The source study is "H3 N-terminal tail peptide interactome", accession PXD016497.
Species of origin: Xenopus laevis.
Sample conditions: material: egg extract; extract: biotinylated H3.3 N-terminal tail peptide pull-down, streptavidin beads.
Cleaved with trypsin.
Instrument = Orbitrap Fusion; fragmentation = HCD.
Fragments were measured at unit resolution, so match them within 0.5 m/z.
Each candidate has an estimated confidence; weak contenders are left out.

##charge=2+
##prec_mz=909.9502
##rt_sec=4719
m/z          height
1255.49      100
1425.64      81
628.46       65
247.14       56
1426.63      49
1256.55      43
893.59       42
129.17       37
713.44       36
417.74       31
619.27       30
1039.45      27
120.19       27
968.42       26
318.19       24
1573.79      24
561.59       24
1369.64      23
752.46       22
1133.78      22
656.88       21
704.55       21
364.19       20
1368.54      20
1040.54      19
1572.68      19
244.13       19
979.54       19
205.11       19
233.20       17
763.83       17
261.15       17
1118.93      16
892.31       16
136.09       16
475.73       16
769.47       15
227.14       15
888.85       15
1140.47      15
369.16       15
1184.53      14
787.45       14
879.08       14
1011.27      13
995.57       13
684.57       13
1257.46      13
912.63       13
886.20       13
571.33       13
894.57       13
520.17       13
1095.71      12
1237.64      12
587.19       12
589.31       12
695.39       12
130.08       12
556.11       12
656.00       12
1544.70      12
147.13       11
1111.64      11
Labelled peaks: 247.14 is y2 +LD | 227.14 is b2 +IL | 364.19 is b3 +H | 589.31 is b5 +PQ | 752.46 is b6 +Y | 968.42 is b8 +SE | 1039.45 is b9 +A | 520.17 is b9²⁺ | 1140.47 is b10 +T | 1255.49 is b11 +D | 628.46 is b11²⁺ | 1368.54 is b12 +L | 1425.64 is b13 +G | 713.44 is b13²⁺ | 1572.68 is b14 +F | 571.33 is b5-H2O | 1544.70 is a14 | 136.09 is immonium Y | 1040.54 is b9 13C | 1256.55 is b11 13C | 1426.63 is b13 13C
First choice: ILHPQYSEATDLGFLD
ID confidence: confident, 99%
Other contenders: none found
Chemical formula: C83H123N19O27; Matched intensity: 47%; Bond coverage: 11 of 15; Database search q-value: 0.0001; Taxon: Xenopus laevis; Order not shown by the fragments: P4-Q5, S7-E8, L15-D16